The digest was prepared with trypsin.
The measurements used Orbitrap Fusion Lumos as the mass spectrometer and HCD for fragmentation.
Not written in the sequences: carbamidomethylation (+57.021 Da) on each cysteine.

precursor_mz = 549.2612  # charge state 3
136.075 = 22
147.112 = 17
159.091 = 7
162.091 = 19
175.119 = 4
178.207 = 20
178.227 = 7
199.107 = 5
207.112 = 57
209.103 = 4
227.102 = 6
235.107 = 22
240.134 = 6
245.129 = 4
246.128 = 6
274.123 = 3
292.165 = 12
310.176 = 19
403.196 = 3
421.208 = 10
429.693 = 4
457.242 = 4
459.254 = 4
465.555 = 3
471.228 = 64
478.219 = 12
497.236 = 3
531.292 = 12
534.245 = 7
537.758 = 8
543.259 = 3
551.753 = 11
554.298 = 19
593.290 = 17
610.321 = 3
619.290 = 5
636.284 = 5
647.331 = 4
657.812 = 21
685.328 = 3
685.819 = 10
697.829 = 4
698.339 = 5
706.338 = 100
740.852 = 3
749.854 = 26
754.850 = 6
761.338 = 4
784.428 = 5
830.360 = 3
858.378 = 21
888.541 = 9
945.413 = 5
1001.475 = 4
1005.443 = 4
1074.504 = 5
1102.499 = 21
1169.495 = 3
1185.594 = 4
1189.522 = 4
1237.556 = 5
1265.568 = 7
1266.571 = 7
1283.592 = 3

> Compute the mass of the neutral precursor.
(m/z − 1.00728) × 3 = 1644.762 Da.

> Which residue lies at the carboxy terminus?
K, that is, lysine.

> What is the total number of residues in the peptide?
It has 13 residues.

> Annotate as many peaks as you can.
* 147.112 = y1 +K
* 310.176 = y2 +Y
* 457.242 = y3 +F
* 554.298 = y4 +P
* 593.290 = y9^2
* 657.812 = y10^2 +E
* 706.338 = y11^2 +P
* 471.228 = y11^3
* 749.854 = y12^2 +S
* 235.107 = b2 +FS
* 1189.522 = b10
* 292.165 = y2-H2O
* 697.829 = y11-NH3^2
* 740.852 = y12-H2O^2
* 207.112 = a2
* 543.259 = prec-H2O^3
* 199.107 = internal-PE-CO
* 227.102 = internal-PE
* 245.129 = internal-PF
* 136.075 = imm(Y)

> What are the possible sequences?
FSPENTRMEPFYK
Certainty: 99%
Alternative assignments: none found